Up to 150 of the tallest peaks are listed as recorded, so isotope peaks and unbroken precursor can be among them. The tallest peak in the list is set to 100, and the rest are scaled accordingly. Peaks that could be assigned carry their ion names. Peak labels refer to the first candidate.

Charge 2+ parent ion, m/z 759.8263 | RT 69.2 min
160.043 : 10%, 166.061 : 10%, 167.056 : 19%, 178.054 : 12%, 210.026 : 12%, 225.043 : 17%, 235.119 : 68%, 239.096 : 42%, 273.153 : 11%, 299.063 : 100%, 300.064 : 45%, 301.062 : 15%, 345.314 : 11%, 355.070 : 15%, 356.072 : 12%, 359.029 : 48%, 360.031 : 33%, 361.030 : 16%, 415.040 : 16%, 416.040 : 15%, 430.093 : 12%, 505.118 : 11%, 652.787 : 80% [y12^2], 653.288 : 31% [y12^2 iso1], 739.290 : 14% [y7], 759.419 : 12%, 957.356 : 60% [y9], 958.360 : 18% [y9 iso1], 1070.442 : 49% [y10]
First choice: DVPHISMSC(cam)GAC(cam)GK
Est. probability: 0.90
Alternatives: -
Elemental formula: C60H99N19O21S3; Calculated monoisotopic mass: 1517.6425 Da; Error: -2.9 ppm; Share of listed intensity explained: 31%; Backbone bonds with an ion: 4 of 13; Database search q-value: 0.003; Stretches of unproven order: D1-V2, P3-H4, S6-M7, S8-K14

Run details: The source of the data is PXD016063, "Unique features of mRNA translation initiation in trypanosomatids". The study's record names Leishmania tarentolae and Trypanosoma cruzi strain CL Brener. Enzyme used for proteolysis: trypsin. What were the spectra measured on? Q Exactive.